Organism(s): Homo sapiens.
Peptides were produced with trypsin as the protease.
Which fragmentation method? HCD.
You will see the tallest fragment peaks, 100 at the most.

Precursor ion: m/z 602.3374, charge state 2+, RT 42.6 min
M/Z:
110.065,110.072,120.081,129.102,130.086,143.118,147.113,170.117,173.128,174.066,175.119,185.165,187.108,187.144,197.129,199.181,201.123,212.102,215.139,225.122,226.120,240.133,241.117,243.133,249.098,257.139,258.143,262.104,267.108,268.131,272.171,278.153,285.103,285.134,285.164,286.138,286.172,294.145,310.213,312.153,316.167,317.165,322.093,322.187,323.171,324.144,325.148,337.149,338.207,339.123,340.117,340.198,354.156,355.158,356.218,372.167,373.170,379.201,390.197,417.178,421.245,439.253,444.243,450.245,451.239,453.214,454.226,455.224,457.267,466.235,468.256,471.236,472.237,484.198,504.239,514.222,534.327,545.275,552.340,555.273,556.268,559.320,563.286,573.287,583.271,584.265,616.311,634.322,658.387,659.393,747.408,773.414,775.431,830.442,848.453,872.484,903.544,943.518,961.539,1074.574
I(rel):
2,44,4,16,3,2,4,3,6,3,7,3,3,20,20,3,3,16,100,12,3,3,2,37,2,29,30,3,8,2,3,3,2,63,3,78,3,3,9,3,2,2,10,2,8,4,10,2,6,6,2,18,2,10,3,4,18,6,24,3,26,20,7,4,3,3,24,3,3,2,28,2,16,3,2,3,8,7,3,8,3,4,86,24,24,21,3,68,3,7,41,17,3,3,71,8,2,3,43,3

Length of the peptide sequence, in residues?
11 amino acid residues.

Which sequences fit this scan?
EIITLAPSTMK, probability 99%

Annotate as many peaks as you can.
147.113,y1 +K
278.153,y2 +M
379.201,y3 +T
466.235,y4 +S
563.286,y5 +P
634.322,y6 +A
747.408,y7 +L
848.453,y8 +T
961.539,y9 +I
243.133,b2 +EI
356.218,b3 +I
457.267,b4 +T
129.102,y1-18
130.086,y1-17
545.275,y5-18
616.311,y6-18
830.442,y8-18
225.122,b2-18
338.207,b3-18
439.253,b4-18
552.340,b5-18
215.139,a2
268.131,int. PST-18
286.138,int. PST
417.178,int. PSTM

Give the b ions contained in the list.
b2, b3 and b4.

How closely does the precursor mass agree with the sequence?
A theoretical m/z of 602.3363 puts the error at +1.8 ppm.

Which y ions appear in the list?
y1, y2, y3, y4, y5, y6, y7, y8 and y9.

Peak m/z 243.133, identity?
The ion observed at m/z 243.133 is b2. It represents the first 2 residues (EI), charge 1+.